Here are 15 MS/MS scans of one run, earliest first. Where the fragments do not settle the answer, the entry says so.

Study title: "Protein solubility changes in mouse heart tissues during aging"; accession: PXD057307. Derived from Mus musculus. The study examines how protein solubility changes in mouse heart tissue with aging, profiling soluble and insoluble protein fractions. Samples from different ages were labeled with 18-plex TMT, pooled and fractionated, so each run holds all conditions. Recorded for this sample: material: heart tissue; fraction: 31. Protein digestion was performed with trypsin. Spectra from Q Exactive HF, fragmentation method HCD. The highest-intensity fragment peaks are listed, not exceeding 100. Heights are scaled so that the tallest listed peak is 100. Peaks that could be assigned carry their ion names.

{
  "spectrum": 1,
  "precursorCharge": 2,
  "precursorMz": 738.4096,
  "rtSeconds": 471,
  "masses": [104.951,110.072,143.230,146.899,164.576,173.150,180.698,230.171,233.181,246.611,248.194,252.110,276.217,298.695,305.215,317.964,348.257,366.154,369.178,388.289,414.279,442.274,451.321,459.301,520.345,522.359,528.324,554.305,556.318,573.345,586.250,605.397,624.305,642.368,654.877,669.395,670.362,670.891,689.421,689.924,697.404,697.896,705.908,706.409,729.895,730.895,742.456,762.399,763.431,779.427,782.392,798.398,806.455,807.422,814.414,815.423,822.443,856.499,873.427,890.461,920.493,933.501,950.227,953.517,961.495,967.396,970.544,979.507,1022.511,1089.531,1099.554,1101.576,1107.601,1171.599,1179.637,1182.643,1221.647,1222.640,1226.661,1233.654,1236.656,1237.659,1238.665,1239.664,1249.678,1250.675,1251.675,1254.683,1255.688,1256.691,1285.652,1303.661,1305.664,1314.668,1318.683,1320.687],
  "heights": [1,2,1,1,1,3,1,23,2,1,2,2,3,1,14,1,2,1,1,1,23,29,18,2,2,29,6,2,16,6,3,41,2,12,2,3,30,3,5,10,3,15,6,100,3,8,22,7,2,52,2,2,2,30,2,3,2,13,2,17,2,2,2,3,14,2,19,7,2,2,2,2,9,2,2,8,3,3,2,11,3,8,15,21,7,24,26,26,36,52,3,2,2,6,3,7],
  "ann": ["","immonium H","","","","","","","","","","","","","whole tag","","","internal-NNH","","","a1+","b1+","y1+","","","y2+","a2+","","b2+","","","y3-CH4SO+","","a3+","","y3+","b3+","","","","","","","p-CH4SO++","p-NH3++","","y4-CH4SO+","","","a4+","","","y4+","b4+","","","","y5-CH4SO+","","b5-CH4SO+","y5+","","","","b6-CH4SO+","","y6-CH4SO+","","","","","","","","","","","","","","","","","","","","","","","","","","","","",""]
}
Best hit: (+304.21)-HNNHM(+15.99)AK(+304.21) (firm, 99%)

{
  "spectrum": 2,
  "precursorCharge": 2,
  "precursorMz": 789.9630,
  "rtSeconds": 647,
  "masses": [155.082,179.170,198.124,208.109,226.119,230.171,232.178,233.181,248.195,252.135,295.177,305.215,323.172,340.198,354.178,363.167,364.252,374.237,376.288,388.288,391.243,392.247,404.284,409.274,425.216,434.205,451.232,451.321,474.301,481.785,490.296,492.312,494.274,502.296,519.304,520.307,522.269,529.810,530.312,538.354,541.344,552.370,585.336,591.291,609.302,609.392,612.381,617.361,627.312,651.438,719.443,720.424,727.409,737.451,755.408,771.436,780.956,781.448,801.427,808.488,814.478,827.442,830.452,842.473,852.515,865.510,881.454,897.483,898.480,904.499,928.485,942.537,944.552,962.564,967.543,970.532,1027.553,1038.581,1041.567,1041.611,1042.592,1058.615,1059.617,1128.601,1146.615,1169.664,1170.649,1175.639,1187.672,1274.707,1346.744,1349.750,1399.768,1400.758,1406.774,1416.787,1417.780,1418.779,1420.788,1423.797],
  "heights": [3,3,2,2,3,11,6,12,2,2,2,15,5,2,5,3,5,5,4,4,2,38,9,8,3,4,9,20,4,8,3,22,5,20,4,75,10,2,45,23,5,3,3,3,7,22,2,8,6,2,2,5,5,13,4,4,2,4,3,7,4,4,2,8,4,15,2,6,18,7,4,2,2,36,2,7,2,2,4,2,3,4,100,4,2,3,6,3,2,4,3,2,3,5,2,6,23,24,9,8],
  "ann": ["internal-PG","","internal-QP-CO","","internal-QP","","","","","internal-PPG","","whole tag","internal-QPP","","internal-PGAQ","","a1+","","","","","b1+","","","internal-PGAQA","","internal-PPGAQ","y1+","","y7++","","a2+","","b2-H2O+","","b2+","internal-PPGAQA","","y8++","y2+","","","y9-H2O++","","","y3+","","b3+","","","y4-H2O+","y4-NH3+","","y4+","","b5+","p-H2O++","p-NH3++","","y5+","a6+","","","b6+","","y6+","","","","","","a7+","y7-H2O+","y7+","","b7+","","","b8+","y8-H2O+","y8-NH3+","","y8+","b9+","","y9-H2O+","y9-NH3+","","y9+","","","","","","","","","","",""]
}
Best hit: (+304.21)-SQPPGAQASK(+304.21) (firm, 99%)

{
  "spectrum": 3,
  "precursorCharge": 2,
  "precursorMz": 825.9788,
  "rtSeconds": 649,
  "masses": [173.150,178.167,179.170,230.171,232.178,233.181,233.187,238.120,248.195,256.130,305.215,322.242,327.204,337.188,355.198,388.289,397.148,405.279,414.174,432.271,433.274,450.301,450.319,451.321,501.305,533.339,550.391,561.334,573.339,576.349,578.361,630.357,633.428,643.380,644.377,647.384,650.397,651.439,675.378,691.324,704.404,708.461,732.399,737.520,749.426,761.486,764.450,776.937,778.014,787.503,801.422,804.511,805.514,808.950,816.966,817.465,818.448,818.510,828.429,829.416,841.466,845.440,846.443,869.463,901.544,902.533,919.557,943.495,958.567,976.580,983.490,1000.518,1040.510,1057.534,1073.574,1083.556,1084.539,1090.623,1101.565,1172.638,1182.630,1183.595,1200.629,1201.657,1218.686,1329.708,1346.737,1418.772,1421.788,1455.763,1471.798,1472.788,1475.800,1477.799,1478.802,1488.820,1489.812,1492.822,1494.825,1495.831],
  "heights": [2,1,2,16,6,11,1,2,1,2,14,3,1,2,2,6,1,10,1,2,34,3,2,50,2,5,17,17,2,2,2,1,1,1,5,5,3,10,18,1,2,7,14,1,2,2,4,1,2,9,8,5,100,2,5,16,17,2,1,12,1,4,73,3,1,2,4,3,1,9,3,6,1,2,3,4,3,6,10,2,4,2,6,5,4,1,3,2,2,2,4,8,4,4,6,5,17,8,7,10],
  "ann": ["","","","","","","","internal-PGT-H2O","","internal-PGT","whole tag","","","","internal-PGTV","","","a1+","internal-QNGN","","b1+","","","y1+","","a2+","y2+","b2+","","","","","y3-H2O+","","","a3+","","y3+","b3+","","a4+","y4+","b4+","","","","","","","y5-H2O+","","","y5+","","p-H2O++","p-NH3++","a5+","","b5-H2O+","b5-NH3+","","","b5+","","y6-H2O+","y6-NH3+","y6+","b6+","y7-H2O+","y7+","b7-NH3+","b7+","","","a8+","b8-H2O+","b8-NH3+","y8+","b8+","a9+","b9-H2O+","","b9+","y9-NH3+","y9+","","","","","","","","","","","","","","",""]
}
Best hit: (+304.21)-QQNGNPGTVK(+304.21) (firm, 99%)

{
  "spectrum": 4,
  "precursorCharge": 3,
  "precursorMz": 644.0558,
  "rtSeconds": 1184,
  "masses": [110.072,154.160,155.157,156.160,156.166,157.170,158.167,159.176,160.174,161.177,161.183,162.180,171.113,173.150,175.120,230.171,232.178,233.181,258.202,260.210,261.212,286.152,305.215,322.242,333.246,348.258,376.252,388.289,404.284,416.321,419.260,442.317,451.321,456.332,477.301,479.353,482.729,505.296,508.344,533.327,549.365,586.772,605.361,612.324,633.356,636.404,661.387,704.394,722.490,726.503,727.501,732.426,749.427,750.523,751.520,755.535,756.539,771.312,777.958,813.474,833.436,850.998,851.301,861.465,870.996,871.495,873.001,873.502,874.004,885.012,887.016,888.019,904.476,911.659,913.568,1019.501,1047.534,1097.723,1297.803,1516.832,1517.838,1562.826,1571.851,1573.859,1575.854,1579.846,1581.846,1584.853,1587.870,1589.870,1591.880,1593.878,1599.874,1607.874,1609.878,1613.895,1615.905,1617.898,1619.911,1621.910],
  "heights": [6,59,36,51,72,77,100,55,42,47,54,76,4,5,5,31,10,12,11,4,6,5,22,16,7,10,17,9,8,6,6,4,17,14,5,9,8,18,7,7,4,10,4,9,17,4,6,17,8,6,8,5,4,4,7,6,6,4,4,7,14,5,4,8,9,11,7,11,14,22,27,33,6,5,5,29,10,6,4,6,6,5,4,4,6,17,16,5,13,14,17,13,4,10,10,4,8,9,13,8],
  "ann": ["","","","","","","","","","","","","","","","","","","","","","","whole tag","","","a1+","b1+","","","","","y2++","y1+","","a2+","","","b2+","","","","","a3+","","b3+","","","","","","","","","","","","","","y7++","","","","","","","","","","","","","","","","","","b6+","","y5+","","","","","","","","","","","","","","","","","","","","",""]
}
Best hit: (+304.21)-AEQEERK(+304.21)K(+304.21) (tentative, 40%)

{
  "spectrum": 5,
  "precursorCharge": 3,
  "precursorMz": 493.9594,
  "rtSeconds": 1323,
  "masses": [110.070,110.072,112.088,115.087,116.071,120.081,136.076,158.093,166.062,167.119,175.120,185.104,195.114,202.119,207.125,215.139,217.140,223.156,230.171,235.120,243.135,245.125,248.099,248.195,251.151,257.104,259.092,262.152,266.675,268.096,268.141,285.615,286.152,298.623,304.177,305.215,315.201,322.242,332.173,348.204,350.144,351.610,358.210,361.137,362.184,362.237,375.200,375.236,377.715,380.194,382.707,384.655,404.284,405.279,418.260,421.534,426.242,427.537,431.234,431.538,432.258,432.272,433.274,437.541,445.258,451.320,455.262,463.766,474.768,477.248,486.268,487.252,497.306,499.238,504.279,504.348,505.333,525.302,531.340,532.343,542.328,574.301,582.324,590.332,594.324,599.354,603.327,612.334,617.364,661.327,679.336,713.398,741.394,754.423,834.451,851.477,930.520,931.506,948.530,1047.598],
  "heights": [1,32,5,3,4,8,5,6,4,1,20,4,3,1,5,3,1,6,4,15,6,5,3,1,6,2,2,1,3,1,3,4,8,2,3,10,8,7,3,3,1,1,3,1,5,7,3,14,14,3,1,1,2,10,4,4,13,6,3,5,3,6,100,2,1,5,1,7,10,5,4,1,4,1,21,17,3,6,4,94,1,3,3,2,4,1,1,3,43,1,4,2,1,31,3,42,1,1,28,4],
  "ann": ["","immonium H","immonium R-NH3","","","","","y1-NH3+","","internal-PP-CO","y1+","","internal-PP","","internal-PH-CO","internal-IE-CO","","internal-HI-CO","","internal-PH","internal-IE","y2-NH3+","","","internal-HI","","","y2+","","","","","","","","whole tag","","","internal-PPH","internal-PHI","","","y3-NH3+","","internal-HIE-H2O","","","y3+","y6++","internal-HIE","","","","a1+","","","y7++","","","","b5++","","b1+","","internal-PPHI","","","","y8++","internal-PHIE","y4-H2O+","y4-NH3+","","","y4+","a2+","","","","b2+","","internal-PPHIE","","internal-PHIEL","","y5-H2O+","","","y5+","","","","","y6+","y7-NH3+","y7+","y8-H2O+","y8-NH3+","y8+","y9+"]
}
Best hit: (+304.21)-QVPPHIELSR (firm, 99%)

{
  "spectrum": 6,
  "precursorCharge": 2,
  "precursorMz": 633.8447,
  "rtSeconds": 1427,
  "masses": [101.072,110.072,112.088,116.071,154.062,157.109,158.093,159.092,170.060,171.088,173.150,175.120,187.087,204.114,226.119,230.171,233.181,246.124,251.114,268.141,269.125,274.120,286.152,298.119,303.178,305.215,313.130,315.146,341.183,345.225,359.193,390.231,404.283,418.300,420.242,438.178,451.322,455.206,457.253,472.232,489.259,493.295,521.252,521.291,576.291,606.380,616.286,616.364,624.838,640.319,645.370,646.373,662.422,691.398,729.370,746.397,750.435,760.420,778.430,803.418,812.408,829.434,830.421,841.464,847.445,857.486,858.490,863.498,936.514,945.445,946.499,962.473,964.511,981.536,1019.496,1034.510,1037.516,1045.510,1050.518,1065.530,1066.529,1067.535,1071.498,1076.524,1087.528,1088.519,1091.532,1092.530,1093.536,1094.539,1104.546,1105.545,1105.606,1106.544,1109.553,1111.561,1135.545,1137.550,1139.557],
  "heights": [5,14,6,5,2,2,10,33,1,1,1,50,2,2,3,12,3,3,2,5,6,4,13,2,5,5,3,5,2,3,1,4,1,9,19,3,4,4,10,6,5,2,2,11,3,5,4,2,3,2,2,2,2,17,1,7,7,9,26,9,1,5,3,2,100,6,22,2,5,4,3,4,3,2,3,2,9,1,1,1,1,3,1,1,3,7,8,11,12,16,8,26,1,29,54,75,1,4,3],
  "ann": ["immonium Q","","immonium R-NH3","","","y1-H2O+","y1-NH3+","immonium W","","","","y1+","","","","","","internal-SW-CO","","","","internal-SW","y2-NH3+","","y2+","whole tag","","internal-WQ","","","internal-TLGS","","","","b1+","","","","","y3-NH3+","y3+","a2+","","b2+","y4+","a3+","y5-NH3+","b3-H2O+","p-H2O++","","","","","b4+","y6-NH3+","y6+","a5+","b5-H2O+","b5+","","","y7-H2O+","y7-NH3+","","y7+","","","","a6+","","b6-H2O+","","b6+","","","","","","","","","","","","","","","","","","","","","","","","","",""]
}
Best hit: (+304.21)-DTLGSWQR (firm, 99%)

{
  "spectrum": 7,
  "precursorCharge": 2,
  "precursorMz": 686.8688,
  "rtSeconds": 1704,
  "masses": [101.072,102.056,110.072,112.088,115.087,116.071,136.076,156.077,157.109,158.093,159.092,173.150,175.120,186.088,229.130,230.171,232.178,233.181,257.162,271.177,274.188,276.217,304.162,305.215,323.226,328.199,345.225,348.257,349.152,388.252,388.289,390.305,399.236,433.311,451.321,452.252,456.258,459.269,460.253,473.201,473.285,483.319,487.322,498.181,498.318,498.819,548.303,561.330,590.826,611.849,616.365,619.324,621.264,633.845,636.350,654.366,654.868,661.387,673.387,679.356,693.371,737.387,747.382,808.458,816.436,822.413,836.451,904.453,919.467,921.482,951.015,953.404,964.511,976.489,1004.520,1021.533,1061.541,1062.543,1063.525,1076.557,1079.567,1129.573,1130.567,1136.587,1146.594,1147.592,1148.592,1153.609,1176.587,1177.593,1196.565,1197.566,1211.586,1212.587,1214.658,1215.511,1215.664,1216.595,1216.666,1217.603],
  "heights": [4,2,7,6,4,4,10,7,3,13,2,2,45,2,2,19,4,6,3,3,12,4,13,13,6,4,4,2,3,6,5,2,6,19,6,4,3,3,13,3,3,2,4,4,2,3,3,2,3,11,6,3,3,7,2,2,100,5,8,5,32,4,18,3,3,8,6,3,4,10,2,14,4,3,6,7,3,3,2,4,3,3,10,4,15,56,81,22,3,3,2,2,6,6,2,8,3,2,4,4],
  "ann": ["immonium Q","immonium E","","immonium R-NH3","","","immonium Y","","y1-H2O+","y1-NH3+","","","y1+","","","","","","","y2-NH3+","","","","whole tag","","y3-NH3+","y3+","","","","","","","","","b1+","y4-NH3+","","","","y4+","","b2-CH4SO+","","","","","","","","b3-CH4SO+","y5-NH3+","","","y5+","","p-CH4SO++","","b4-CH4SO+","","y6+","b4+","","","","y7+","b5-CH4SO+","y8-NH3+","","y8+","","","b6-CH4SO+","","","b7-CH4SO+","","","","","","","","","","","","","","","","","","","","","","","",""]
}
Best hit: (+304.21)-M(+15.99)VEGYQGLR (firm, 99%)

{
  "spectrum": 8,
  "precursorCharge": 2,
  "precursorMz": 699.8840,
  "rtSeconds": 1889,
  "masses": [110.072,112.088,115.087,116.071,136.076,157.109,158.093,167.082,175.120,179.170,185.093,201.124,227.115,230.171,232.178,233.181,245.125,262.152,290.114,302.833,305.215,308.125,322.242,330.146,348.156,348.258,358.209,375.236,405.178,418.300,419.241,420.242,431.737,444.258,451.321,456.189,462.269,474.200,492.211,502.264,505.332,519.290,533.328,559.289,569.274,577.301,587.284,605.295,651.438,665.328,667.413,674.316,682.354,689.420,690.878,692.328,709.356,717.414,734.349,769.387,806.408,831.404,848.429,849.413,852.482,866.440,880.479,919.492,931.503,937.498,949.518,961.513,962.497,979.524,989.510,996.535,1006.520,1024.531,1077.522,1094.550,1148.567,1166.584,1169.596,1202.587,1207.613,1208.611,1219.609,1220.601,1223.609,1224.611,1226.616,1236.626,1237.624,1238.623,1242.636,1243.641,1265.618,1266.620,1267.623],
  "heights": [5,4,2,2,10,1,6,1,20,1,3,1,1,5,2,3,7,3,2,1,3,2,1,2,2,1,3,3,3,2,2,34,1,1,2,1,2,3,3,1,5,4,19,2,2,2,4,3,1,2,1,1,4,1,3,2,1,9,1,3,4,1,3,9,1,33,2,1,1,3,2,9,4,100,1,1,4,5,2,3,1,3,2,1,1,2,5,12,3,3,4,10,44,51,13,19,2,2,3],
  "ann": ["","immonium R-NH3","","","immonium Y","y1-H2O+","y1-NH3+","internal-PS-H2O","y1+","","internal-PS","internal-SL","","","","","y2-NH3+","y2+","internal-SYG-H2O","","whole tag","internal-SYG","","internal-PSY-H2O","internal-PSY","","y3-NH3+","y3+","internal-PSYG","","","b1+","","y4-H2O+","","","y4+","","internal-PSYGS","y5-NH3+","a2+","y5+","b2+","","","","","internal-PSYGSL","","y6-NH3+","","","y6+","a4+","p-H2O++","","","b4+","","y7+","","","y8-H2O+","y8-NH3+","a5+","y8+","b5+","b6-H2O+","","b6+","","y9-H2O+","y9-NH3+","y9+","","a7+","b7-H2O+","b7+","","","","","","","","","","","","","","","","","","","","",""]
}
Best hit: (+304.21)-DIPSYGSLSR (firm, 99%)

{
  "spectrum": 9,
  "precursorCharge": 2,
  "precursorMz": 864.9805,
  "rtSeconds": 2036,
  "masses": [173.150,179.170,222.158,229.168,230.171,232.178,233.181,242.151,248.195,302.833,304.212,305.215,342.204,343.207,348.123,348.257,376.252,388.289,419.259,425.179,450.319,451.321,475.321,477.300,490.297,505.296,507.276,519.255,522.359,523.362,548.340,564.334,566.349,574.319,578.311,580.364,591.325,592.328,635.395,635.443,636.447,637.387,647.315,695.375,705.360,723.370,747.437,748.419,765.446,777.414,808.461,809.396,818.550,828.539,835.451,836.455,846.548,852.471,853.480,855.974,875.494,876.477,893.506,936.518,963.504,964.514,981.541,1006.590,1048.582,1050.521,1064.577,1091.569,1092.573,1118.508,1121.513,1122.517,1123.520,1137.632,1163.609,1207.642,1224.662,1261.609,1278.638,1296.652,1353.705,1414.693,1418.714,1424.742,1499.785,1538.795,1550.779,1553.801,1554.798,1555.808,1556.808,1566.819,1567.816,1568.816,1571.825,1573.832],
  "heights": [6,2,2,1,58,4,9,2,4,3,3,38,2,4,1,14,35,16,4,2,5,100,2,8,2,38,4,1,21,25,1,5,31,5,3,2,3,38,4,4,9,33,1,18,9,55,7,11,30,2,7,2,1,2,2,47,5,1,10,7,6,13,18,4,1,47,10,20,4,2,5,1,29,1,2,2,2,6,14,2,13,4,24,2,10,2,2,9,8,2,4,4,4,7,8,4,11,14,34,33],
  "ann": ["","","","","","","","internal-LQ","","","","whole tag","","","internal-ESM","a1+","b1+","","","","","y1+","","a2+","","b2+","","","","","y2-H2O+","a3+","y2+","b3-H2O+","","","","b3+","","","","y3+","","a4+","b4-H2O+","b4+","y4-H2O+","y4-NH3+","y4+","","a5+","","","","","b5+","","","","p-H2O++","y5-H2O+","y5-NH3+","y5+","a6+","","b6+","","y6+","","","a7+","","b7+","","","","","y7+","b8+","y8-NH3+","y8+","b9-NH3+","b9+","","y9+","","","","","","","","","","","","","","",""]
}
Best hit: (+304.21)-AESMLQQADK(+304.21) (firm, 99%)

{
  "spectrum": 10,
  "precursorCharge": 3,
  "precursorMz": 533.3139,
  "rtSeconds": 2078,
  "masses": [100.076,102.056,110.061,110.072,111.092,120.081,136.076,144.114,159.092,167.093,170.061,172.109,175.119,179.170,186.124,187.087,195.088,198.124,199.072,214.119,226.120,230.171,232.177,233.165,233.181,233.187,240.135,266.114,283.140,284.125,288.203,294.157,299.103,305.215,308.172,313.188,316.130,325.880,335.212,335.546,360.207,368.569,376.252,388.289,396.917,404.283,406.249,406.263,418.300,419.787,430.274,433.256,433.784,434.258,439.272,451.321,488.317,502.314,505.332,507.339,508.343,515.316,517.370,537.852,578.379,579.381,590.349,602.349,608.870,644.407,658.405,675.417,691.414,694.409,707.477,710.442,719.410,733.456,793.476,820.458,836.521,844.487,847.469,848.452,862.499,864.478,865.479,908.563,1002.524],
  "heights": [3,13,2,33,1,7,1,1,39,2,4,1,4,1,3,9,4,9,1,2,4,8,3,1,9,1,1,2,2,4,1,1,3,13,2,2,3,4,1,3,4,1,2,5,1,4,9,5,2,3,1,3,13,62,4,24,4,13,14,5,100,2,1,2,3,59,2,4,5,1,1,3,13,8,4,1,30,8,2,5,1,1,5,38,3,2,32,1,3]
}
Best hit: unidentified

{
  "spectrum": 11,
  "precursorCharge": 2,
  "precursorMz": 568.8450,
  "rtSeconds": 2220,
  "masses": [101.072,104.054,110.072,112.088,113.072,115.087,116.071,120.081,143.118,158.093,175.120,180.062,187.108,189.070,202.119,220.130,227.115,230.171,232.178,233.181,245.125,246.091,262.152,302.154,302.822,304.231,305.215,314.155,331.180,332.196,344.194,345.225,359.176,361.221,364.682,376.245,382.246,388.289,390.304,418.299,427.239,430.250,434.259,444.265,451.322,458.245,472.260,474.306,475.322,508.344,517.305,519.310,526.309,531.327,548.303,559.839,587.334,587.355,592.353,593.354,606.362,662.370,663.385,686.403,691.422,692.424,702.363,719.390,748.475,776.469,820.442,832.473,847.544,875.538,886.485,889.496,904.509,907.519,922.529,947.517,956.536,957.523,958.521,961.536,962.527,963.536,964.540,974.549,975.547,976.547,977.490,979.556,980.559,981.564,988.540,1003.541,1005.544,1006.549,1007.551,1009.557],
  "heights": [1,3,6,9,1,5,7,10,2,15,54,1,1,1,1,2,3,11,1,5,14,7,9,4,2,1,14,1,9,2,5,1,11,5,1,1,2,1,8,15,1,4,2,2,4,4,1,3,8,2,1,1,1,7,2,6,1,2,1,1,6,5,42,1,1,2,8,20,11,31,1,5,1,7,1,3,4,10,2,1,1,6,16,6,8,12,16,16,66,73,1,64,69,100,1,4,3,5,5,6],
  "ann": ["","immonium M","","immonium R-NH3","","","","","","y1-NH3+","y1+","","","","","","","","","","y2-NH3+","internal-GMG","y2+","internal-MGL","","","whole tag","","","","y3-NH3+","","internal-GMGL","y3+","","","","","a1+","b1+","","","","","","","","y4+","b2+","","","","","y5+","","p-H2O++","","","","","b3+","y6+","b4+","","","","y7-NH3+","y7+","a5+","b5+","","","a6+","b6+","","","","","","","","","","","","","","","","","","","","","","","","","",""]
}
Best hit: (+304.21)-LGMGLVSR (firm, 99%)

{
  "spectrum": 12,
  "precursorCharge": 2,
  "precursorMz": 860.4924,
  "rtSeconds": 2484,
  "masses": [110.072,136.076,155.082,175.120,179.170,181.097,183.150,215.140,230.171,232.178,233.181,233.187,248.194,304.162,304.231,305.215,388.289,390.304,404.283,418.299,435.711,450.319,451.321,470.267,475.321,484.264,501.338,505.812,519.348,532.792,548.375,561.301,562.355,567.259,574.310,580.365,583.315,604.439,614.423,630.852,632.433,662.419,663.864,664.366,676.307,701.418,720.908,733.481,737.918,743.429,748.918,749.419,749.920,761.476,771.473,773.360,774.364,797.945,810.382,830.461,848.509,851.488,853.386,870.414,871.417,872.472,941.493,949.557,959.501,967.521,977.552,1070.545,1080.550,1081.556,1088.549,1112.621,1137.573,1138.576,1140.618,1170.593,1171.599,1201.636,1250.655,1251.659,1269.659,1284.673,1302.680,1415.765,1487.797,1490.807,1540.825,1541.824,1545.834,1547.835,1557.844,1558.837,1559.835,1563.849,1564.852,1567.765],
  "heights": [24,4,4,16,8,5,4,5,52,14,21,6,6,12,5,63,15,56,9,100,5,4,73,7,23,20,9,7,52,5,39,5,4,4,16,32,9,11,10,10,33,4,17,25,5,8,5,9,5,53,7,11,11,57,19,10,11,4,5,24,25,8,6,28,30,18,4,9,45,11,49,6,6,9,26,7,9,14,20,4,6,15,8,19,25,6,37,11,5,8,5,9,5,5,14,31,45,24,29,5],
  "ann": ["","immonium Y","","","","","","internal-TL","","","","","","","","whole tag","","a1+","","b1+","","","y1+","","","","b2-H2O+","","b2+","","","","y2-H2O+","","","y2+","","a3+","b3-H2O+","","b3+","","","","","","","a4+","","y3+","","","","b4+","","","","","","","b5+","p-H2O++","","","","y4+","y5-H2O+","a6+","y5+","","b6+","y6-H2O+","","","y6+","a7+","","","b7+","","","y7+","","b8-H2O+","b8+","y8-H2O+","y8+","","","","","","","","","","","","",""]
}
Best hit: (+304.21)-ITLESEYEK(+304.21) (firm, 99%)

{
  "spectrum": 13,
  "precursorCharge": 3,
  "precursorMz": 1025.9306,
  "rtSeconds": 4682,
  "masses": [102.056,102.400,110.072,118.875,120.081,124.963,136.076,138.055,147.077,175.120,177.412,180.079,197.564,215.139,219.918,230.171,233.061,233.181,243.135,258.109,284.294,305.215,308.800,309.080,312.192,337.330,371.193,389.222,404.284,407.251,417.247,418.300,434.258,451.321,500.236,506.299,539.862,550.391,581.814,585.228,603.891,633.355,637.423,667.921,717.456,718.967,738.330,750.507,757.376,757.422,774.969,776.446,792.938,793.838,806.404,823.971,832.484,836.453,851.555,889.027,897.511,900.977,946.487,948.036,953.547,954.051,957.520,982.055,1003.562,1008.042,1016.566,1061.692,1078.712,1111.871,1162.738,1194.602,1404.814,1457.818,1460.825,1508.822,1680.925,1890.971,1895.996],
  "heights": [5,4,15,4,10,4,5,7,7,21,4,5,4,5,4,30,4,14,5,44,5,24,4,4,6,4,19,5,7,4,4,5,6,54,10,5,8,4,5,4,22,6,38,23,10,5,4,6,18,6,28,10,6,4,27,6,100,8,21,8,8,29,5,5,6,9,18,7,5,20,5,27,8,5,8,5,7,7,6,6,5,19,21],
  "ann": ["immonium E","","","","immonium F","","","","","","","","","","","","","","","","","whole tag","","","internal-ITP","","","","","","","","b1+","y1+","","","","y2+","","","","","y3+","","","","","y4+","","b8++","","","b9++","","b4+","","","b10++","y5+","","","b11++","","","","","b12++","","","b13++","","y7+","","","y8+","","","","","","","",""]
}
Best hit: (+304.21)-EAWDAGK(+304.21)FASEITPITISVK(+304.21) (firm, 99%)

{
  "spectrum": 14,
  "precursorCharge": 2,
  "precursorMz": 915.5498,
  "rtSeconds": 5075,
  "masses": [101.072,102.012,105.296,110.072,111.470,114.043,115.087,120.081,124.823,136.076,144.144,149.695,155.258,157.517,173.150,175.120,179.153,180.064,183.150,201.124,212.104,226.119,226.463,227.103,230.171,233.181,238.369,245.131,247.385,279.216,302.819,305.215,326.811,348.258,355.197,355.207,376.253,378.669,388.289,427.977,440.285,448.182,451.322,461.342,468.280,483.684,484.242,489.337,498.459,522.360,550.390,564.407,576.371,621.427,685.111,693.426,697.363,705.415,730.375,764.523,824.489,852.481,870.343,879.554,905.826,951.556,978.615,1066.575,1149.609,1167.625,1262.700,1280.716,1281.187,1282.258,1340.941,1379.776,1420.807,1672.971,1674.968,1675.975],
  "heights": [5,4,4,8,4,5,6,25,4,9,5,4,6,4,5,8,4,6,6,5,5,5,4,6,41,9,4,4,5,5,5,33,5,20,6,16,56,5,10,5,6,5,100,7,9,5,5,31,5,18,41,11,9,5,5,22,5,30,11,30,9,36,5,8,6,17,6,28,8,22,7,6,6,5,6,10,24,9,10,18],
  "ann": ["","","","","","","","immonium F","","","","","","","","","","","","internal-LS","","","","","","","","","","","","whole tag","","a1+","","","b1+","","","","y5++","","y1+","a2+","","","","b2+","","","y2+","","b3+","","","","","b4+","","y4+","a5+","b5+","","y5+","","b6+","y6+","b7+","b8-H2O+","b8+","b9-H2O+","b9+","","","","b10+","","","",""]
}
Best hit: (+304.21)-ALSEFVDTLVK(+304.21) (firm, 99%)

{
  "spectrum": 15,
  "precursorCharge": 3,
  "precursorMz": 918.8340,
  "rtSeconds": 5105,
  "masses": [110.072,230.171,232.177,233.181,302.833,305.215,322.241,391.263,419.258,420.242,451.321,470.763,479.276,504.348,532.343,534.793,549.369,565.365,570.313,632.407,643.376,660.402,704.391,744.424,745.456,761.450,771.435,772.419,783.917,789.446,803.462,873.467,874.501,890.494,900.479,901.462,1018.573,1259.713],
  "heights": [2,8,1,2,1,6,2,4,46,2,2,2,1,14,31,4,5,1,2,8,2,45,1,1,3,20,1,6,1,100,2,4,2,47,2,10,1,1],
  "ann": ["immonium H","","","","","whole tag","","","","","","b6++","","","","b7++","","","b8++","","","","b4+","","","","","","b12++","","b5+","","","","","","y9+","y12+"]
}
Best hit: (+304.21)-EVGNVHQAVQEAAVQLLGVEGRF (good, 90%)